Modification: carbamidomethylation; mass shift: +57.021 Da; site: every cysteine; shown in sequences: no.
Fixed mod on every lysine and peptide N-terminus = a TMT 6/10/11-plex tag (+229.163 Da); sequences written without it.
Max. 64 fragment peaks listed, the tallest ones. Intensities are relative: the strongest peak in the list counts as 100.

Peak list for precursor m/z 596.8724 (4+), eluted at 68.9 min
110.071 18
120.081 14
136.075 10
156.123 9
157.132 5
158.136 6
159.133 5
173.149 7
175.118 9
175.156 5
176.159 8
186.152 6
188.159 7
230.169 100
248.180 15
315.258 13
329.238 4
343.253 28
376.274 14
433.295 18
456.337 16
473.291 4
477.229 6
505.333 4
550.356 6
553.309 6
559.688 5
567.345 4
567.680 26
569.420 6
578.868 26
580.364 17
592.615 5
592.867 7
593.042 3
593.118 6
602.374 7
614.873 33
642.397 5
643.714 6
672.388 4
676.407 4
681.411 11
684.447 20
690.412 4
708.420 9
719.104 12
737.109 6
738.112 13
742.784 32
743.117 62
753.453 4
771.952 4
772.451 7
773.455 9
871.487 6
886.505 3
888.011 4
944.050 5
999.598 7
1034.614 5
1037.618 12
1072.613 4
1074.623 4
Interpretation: LILDKDKYQFGK
Estimated confidence: 99%
Mods: only the fixed ones; Molecular formula: C101[13C]16H190N20[15N]4O27; Precursor mass error: -1.9 ppm; Matched intensity: 55%; Protein match: Unconventional myosin-Va (Myo5a, Q99104); Position in protein: 734-745; Organism: Mus musculus; Residues whose order the peaks leave open: none
Annotation:
110.071 18 unknown
120.081 14 immonium F
136.075 10 immonium Y
156.123 9 unknown
157.132 5 unknown
158.136 6 unknown
159.133 5 unknown
173.149 7 unknown
175.118 9 unknown
175.156 5 unknown
176.159 8 unknown
186.152 6 unknown
188.159 7 unknown
230.169 100 intact tag
248.180 15 unknown
315.258 13 a1
329.238 4 unknown
343.253 28 b1
376.274 14 y1
433.295 18 y2
456.337 16 b2
473.291 4 unknown
477.229 6 unknown
505.333 4 b7+++
550.356 6 unknown
553.309 6 unknown
559.688 5 b8+++
567.345 4 unknown
567.680 26 y8+++
569.420 6 b3
578.868 26 b6++
580.364 17 y3
592.615 5 precursor-NH3++++
592.867 7 precursor-NH3++++ M+1
593.042 3 unknown
593.118 6 precursor-NH3++++ M+2
602.374 7 b9+++
614.873 33 y6++
642.397 5 unknown
643.714 6 y10+++
672.388 4 y7++
676.407 4 unknown
681.411 11 y11+++
684.447 20 b4
690.412 4 y4-H2O
708.420 9 y4
719.104 12 unknown
737.109 6 unknown
738.112 13 unknown
742.784 32 unknown
743.117 62 unknown
753.453 4 unknown
771.952 4 unknown
772.451 7 unknown
773.455 9 unknown
871.487 6 y5
886.505 3 unknown
888.011 4 unknown
944.050 5 unknown
999.598 7 unknown
1034.614 5 unknown
1037.618 12 unknown
1072.613 4 unknown
1074.623 4 unknown

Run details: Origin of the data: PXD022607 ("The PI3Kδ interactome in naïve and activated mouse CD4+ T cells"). The biological source of the sample is Mus musculus. Streptavidin pull-down of p110δ-AviTag or control from lysates; in-gel trypsin digestion; TMT10plex labelling; high-pH reversed-phase fractionation; nLC-MS/MS on Q Exactive Plus with HCD. Conditions of this sample: material: CD4+ T cell blasts; extract: streptavidin affinity purification; mixed: p110δ-AviTag vs control pull-down, unstimulated vs TCR-stimulated. Proteins were proteolysed with trypsin. Acquisition details: instrument Q Exactive Plus, fragmentation HCD.